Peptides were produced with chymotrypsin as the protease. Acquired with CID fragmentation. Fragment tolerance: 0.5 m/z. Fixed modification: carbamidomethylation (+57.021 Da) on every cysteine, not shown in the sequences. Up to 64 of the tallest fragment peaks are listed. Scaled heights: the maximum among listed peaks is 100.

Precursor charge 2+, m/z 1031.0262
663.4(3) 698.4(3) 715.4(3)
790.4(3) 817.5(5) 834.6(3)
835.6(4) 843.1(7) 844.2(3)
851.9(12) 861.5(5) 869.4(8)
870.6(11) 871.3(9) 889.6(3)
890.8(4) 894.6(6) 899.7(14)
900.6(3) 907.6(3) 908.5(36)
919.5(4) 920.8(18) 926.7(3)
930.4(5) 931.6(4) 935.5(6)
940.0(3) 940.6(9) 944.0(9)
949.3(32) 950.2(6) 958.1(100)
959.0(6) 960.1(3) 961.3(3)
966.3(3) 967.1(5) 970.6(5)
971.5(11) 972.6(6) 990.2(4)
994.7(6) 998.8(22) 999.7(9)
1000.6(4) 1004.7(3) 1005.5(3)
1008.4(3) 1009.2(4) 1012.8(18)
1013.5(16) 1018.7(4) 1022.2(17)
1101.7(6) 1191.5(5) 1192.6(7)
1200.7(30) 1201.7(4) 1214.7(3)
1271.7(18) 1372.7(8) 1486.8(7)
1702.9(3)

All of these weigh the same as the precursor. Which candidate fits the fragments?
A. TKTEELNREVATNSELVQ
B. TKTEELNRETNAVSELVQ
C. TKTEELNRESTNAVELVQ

Pick A, TKTEELNREVATNSELVQ. The b and y ion matches total 13 for A, 8 for B and 7 for C.

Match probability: 99%
Peaks accounted for: y7 = 790.4; b15^2+ = 851.9; y8 = 861.5; b16-H2O^2+ = 899.7; b16^2+ = 908.5; b17-H2O^2+ = 949.3; b17^2+ = 958.1; y17-H2O^2+ = 971.5; p-H2O^2+ = 1022.2; b9 = 1101.7; b10 = 1200.7; b10 13C = 1201.7; b11 = 1271.7; b12 = 1372.7; b13 = 1486.8; b15 = 1702.9